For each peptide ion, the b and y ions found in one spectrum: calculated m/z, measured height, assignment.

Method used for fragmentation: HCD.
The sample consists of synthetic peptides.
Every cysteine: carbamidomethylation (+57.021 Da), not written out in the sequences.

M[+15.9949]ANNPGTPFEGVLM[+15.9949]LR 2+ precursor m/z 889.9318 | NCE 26
1. 175.119   63 <y1>
2. 219.080   157 <b2>
3. 288.203   39 <y2>
4. 333.123   99 <b3>
5. 435.238   55 <y3>
6. 447.166   390 <b4>
7. 539.292   54 <y9++>
8. 548.323   85 <y4>
9. 601.240   49 <b6>
10. 666.853   190 <y12++>
11. 702.288   235 <b7>
12. 704.412   127 <y6>
13. 723.874   97 <y13++>
14. 833.455   47 <y7>
15. 980.523   37 <y8>
16. 1077.576   999 <y9>
17. 1178.624   105 <y10>
18. 1235.645   96 <y11>
19. 1332.698   656 <y12>
20. 1446.741   90 <y13>
21. 1560.784   39 <y14>

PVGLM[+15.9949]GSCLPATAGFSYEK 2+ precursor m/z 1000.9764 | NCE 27
1. 147.113   48 <y1>
2. 197.128   70 <b2>
3. 254.150   181 <b3>
4. 276.155   73 <y2>
5. 367.234   169 <b4>
6. 439.219   92 <y3>
7. 514.269   152 <b5>
8. 526.251   200 <y4>
9. 571.291   37 <b6>
10. 658.323   57 <b7>
11. 673.319   60 <y5>
12. 730.341   212 <y6>
13. 801.378   190 <y7>
14. 817.863   48 <y15++>
15. 818.354   112 <b8>
16. 874.405   29 <y16++>
17. 902.425   136 <y8>
18. 902.916   104 <y17++>
19. 931.438   255 <b9>
20. 952.450   59 <y18++>
21. 973.463   51 <y9>
22. 1070.515   999 <y10>
23. 1099.527   61 <b11>
24. 1183.599   172 <y11>
25. 1200.575   62 <b12>
26. 1271.612   58 <b13>
27. 1328.634   22 <b14>
28. 1343.630   150 <y12>
29. 1430.662   92 <y13>
30. 1475.702   36 <b15>
31. 1487.683   291 <y14>
32. 1634.719   113 <y15>
33. 1804.824   30 <y17>

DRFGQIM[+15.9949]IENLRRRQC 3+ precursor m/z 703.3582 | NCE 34
1. 179.048   999 <y1>
2. 272.135   469 <b2>
3. 302.646   42 <b5++>
4. 388.209   44 <y5++>
5. 419.204   81 <b3>
6. 432.705   70 <b7++>
7. 444.751   85 <y6++>
8. 463.208   294 <y3>
9. 476.225   82 <b4>
10. 501.772   690 <y7++>
11. 604.284   315 <b5>
12. 622.836   109 <y9++>
13. 717.368   201 <b6>
14. 745.383   77 <b12++>